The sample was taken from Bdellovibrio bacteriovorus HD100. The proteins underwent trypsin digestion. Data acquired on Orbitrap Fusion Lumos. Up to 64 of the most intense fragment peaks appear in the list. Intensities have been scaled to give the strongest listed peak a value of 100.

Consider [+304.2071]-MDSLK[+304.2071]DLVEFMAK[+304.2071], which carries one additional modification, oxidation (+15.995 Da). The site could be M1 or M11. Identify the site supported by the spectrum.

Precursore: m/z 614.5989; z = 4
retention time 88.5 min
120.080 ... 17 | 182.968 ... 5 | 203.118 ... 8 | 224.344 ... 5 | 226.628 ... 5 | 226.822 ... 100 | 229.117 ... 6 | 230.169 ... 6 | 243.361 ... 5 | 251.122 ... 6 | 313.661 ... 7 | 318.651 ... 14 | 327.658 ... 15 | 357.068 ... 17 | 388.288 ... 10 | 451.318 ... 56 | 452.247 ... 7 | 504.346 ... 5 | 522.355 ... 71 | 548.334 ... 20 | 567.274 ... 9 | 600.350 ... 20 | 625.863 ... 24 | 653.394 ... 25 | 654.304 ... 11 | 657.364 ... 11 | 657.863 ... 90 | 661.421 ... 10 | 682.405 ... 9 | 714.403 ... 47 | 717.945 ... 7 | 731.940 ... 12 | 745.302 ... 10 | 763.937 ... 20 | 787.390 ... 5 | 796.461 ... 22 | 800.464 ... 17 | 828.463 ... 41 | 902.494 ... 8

The ions b6(2+) at 657.863, b7(2+) at 714.403 and b9(2+) at 828.463 fit M1 and not M11. Modification site M1, peptide [+304.2071]-M[+15.9949]DSLK[+304.2071]DLVEFMAK[+304.2071].

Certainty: 99%
Marked peaks: 451.318 -> y1; 522.355 -> y2; 653.394 -> y3; 800.464 -> y4; 452.247 -> b1; 567.274 -> b2; 654.304 -> b3; 600.350 -> b5(2+); 657.863 -> b6(2+); 714.403 -> b7(2+); 763.937 -> b8(2+); 828.463 -> b9(2+); 504.346 -> y2-H2O; 229.117 -> int. DL; 548.334 -> int. K[+304.2071]D; 661.421 -> int. LK[+304.2071]D; 120.080 -> F immonium